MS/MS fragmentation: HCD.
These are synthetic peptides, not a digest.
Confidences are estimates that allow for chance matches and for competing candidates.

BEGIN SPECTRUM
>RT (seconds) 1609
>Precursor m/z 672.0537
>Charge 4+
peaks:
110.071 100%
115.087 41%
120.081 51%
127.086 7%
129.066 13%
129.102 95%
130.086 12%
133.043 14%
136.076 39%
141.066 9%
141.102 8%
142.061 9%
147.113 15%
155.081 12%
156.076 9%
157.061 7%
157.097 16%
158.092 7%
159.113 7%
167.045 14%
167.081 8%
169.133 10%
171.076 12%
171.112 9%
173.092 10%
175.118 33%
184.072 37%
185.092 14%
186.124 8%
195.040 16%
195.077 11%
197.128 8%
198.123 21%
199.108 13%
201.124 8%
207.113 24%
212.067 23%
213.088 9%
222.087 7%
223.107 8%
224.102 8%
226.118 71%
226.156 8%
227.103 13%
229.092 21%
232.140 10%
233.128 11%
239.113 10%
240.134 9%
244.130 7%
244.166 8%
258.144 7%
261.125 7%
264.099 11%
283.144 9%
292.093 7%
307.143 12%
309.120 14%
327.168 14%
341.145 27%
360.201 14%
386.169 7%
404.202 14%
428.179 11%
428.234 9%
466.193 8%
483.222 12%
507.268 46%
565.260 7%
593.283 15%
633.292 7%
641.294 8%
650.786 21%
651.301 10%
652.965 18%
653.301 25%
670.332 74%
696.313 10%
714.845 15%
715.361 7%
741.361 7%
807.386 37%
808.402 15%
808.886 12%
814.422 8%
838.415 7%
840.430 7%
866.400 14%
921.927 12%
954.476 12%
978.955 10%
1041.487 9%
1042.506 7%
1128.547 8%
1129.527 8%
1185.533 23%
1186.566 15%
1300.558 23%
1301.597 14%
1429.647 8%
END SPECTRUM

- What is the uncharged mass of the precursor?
  Multiplying (m/z − 1.00728) by 4 gives a neutral mass of 2684.186 Da.

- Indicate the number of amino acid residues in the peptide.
  The peptide is 24 residues long.

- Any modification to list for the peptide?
  No modification to report.

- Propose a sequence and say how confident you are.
  NNPQTSSPQDSTKDGSSFHYFQGR
Estimated confidence: 99%
Other possibilities: none

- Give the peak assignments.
  110.071 (imm. H), 120.081 (imm. F), 136.076 (imm. Y), 157.097 (internal-SP-CO), 158.092 (y1-NH3+), 167.081 (internal-SP-H2O), 175.118 (y1+), 185.092 (internal-SP), 198.123 (internal-PQ-CO), 212.067 (b2-NH3+), 226.118 (internal-PQ), 229.092 (b2+), 232.140 (y2+), 244.130 (internal-KD), 309.120 (b3-NH3+), 327.168 (internal-PQT), 341.145 (internal-PQD), 360.201 (y3+), 404.202 (y6++), 428.179 (internal-SPQD), 507.268 (y4+), 593.283 (y10++), 650.786 (y11++), 652.965 (y17+++), 653.301 (y5-NH3+), 670.332 (y5+), 714.845 (y12++), 807.386 (y6+), 808.886 (y14++), 866.400 (y15++), 954.476 (y7+), 978.955 (y17++), 1041.487 (y8+), 1185.533 (y10+), 1300.558 (y11+)